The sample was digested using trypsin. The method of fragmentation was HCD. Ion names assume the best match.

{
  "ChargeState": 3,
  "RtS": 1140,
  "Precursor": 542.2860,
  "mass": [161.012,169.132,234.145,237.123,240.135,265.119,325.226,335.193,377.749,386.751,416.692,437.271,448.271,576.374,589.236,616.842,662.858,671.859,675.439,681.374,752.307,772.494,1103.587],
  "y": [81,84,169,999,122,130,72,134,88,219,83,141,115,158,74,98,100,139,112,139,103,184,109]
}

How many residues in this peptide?
Residues: 14.

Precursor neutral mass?
Mass (neutral) 1623.836 Da, computed as (m/z − 1.00728) × 3.

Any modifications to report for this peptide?
No, none.

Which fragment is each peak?
y2 234.15; a2 237.12; b2 265.12; PVK internal 325.23; y3 335.19; y7-H2O 2+ 377.75; y7 2+ 386.75; y8 2+ 437.27; y4 448.27; y5 576.37; y12-H2O 2+ 671.86; y6 675.44; b6 752.31; y7 772.49; y10 1103.59

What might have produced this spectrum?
{"TYEKDDTPVKLTSK": "near certain"}

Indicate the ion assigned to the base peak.
m/z: 237.123 | Ion: a2 | Description: the first 2 residues (TY), charge 1+, minus CO

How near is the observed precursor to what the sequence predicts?
Calculation gives m/z 542.2858, hence an error of +0.4 ppm.